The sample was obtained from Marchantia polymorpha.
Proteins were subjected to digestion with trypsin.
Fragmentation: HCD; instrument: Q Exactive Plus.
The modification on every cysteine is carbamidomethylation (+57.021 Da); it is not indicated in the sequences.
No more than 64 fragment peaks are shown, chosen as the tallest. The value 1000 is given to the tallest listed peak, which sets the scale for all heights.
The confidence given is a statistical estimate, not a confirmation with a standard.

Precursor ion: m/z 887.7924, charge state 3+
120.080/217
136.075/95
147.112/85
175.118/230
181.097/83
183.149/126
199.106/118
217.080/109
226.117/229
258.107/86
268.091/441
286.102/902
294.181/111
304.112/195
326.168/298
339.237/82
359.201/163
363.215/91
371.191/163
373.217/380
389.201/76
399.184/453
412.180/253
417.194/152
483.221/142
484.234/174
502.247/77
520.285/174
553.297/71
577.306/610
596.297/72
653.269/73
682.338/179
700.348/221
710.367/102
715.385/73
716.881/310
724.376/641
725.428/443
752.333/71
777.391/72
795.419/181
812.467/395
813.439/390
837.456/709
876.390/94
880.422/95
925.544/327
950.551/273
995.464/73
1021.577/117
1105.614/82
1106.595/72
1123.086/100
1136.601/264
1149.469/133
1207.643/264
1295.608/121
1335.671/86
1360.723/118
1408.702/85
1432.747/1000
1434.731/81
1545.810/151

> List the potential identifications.
DTSIPTISATELPQADAILFGFPTR 0.90

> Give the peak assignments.
1432.747: y13
286.102: b3-H2O
837.456: y7
724.376: y6
577.306: y5
399.184: b4-H2O
373.217: y3
716.881: y13^2
1136.601: y10
1207.643: y11
412.180: int. PQAD
175.118: y1
226.117: int. PQ
120.080: imm(F)
304.112: b3
520.285: y4
371.191: int. ADAI
417.194: b4
483.221: int. PQADA
199.106: int. PT
1021.577: y9
217.080: b2
710.367: b7-H2O
1123.086: y21^2
258.107: int. ADA
181.097: int. PT-H2O
389.201: a4
596.297: int. PQADAI

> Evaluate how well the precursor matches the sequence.
Calculation gives m/z 887.7972, hence an error of -5.4 ppm.